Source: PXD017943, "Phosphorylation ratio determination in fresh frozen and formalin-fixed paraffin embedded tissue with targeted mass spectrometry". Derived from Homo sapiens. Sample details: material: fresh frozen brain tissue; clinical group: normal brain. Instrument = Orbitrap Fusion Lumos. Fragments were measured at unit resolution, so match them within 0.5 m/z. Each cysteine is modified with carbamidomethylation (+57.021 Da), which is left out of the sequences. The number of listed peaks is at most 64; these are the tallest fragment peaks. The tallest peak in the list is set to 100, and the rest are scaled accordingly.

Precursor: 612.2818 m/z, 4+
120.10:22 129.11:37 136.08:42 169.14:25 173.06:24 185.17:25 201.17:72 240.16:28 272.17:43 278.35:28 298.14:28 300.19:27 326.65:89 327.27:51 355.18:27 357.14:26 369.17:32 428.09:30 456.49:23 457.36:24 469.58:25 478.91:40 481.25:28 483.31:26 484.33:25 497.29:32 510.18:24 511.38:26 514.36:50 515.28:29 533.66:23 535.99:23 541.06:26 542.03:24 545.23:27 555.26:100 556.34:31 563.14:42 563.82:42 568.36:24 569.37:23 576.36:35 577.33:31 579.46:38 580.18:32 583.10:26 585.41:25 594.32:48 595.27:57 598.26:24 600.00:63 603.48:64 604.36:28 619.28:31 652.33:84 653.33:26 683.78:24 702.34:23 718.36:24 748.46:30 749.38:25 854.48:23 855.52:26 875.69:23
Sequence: no confident match